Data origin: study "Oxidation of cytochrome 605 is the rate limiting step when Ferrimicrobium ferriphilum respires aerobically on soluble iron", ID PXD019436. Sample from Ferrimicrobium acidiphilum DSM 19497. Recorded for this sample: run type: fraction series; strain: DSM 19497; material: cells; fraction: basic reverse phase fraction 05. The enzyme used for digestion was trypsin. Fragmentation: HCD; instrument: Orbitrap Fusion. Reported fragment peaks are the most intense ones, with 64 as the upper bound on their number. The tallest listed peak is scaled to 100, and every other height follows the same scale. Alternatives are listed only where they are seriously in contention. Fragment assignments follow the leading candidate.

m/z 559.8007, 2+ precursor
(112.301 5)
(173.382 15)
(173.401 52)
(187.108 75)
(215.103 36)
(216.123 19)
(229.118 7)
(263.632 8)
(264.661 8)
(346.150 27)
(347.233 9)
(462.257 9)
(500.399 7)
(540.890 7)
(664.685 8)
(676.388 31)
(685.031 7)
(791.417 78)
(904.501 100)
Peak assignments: 187.11 (a2); 215.10 (b2); 229.12 (int. LD); 347.23 (y3); 462.26 (y4); 676.39 (y6); 791.42 (y7); 904.50 (y8)
Peptide call: DVLDTLDTVK (99%)
Mods: none | Chemical formula: C48H83N11O19 | Calculated monoisotopic mass: 1117.5867 Da | Precursor mass error: +0.2 ppm | Backbone bonds with an ion: 5 of 9 | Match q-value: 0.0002 | Protein: Adenylosuccinate synthetase (purA, A0A0D8FY96) | Position in protein: 333-342 | Termini: one end was not made by the enzyme